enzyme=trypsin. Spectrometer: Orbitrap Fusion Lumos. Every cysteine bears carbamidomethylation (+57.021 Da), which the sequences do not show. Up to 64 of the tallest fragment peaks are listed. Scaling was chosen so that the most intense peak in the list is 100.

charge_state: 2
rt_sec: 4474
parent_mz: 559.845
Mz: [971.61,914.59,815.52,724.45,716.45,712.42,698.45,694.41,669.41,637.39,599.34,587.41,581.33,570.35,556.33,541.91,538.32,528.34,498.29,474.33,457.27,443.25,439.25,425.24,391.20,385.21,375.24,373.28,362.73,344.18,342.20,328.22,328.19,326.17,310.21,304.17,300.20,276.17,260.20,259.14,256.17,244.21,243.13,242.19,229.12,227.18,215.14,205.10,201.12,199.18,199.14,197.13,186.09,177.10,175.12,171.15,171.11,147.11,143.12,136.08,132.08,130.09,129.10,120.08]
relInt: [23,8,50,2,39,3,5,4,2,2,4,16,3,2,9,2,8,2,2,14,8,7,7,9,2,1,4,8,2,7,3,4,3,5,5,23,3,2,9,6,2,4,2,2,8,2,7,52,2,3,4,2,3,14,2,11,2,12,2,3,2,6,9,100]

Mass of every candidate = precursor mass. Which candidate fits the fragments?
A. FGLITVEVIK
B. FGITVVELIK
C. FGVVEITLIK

Candidate C, FGVVEITLIK. b and y ion matches: 5 for A, 6 for B and 11 for C.

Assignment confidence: 99%
Fragment ions:
y1+	147.11
y2+	260.20
y3+	373.28
y4+	474.33
y5+	587.41
y6+	716.45
y7+	815.52
y8+	914.59
y9+	971.61
b2+	205.10
b3+	304.17
y1-H2O+	129.10
y1-NH3+	130.09
y2-H2O+	242.19
y6-H2O+	698.45
a2+	177.10
a3+	276.17
int VV-CO	171.15
int IT-H2O	197.13
int VV	199.14
int LI-CO	199.18
int VE-CO	201.12
int IT	215.14
int LI	227.18
int VE	229.12
int EI	243.13
int GVV	256.17
int ITL-H2O	310.21
int EIT-H2O	326.17
int VVE	328.19
int ITL	328.22
int VEI	342.20
int EIT	344.18
int GVVE	385.21
int VEIT	443.25
int EITL	457.27
imm F	120.08